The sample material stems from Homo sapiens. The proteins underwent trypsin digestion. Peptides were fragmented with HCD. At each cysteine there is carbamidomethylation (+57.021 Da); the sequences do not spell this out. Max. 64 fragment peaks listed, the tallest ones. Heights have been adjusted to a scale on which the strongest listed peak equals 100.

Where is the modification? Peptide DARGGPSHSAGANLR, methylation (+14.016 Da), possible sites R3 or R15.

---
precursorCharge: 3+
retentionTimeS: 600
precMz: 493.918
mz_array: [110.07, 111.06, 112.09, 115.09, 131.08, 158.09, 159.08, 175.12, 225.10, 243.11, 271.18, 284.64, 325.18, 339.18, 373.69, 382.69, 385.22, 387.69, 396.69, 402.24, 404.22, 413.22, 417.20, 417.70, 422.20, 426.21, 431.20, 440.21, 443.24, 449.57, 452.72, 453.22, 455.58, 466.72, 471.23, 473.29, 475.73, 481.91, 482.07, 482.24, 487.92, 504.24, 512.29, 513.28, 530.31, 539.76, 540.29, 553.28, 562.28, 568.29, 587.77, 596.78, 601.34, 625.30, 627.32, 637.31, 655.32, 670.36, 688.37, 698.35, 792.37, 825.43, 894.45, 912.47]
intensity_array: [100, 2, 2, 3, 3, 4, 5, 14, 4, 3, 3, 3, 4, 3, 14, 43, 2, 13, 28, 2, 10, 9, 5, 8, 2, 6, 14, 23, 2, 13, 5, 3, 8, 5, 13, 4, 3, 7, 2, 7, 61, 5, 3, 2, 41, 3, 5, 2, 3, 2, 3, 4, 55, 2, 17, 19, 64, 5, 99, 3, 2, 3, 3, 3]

The modified residue is R3: DAR(me)GGPSHSAGANLR. When tested against y6 at 601.34, b7 at 655.32 and y7 at 688.37, the placement at R3 holds and the placement at R15 does not.

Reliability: 0.99
Peaks accounted for:
y1 175.12
y3 402.24
y4 473.29
y5 530.31
y6 601.34
y7 688.37
y8 825.43
y8 2+ 413.22
y9 912.47
y12 2+ 562.28
y14 3+ 455.58
b5 471.23
b6 568.29
b6 2+ 284.64
b7 655.32
b8 792.37
b8 2+ 396.69
b9 2+ 440.21
b10 2+ 475.73
b11 2+ 504.24
b12 2+ 539.76
b13 2+ 596.78
y1-NH3 158.09
y2-NH3 271.18
y3-NH3 385.22
y7-H2O 670.36
y8-H2O 2+ 404.22
y9-H2O 894.45
y12-H2O 2+ 553.28
b3-H2O 339.18
b5-H2O 453.22
b7-H2O 637.31
b8-H2O 2+ 387.69
b9-H2O 2+ 431.20
b10-H2O 2+ 466.72
b13-H2O 2+ 587.77
a2 159.08
a5 443.24
a6 540.29
a7 627.32
precursor-H2O 3+ 487.92
internal SH 225.10
internal GAN 243.11
imm. H 110.07
imm. R-NH3 112.09